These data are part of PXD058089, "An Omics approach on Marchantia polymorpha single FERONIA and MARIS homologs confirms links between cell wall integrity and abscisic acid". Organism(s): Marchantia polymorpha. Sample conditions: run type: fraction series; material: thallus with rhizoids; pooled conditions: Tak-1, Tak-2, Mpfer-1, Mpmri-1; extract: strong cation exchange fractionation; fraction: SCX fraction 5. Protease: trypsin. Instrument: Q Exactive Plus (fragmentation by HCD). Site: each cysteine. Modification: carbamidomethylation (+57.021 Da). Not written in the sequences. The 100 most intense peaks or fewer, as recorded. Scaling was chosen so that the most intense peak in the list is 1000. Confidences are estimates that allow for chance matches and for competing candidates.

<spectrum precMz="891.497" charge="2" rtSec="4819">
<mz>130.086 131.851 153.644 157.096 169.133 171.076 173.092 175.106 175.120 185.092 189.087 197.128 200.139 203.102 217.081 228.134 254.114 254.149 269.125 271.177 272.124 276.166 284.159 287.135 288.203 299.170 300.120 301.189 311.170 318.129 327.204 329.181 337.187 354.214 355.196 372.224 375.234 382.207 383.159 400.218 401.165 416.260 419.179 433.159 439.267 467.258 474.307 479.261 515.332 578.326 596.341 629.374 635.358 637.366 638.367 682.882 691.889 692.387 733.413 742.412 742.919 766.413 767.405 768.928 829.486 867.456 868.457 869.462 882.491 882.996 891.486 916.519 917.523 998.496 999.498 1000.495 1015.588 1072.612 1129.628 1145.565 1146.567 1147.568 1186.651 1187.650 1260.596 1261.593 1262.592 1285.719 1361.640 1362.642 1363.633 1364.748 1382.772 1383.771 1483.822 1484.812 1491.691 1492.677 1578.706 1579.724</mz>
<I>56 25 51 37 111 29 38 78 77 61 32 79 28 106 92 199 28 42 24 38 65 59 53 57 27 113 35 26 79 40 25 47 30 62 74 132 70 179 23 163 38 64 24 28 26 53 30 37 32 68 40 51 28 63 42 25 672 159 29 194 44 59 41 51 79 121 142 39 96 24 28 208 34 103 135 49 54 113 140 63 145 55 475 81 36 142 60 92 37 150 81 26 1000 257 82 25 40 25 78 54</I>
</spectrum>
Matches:
1) GGLATPVGGGVSSLNVQLR, 99%
Molecular formula: C76H132N24O25; Matched intensity: 65%; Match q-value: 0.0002
Fragment matches:
1382.772	y14
691.889	y14^2+
1186.651	y12
1383.771	y14 13C
916.519	y8
228.134	b3
742.412	y15^2+
382.207	b5-H2O
400.218	b5
692.387	y14^2+ 13C
1129.628	y11
372.224	a5
299.170	b4
1072.612	y10
169.133	PV-CO internal
882.491	precursor-H2O^2+
1285.719	y13
1483.822	y15
1187.650	y12 13C
311.170	PVGG internal
829.486	y7
197.128	PV internal
175.120	y1
355.196	TPVG internal
578.326	b7-H2O
416.260	y3
1015.588	y9
467.258	PVGGGV internal
629.374	y5
768.928	y16-H2O^2+
742.919	y15^2+ 13C
254.149	PVG internal
767.405	b10
596.341	b7
173.092	AT internal
271.177	y2-NH3
479.261	b6-H2O
157.096	VG internal
917.523	y8 13C
515.332	y4
733.413	y15-H2O^2+
200.139	a3
288.203	y2
1364.748	y14-H2O
327.204	LNV internal
682.882	y14-H2O^2+
882.996	precursor-H2O^2+ 13C
Probably mixed in: TTSETDFMTEYVVTR, 2+, precursor 890.41. Ions: b2 203.102, y2 276.166, y3 375.234, b4 419.179, y5 637.366, y6 766.413, y7 867.456, y8 998.496, y9 1145.565, y10 1260.596, y11 1361.640